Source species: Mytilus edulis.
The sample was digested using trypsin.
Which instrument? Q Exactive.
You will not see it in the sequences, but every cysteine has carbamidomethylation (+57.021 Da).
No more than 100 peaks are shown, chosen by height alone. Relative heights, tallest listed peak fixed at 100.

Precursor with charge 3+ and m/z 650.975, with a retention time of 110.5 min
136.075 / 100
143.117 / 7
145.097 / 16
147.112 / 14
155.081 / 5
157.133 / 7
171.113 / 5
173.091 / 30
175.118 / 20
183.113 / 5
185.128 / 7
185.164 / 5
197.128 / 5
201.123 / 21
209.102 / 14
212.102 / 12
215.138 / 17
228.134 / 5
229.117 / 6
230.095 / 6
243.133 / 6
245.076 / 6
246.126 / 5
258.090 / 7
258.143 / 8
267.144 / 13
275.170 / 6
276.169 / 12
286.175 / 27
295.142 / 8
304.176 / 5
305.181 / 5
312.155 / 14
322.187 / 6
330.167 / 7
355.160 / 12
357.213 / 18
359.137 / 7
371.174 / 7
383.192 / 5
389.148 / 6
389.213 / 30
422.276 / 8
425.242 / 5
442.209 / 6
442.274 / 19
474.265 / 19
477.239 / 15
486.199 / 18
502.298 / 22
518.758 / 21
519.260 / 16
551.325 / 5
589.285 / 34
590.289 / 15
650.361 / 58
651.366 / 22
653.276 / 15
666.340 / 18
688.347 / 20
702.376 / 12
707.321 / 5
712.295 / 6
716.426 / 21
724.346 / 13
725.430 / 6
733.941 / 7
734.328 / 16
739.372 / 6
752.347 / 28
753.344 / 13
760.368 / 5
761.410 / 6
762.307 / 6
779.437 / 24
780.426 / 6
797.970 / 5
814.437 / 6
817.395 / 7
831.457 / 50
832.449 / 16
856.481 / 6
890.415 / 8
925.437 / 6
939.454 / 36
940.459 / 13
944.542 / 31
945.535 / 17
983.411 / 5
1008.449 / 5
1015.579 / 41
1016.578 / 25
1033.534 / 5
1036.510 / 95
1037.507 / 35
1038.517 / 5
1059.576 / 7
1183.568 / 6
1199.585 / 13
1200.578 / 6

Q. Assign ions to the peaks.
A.
mz,ion
136.075,immonium Y
147.112,y1
155.081,b2
212.102,b3
295.142,b4-CH4SO
359.137,b4
371.174,internal PCL
389.148,internal CLD
422.276,y3
442.209,b5-CH4SO
486.199,internal PCLD
518.758,y8^2+
519.260,y8^2+ M+1
551.325,y4
653.276,b6
666.340,y5
688.347,b7-CH4SO
724.346,a7
734.328,b7-H2O
752.347,b7
753.344,b7 M+1
761.410,y6-H2O
762.307,internal PCLDEF
779.437,y6
890.415,y14-NH3^2+
939.454,y7
940.459,y7 M+1
1036.510,y8
1037.507,y8 M+1
1038.517,y8 M+2
1199.585,y9

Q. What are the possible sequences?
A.
1. GPGM[Oxidation]FFVYPCLDEFKK | 99%

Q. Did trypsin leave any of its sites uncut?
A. 1 altogether: after K15.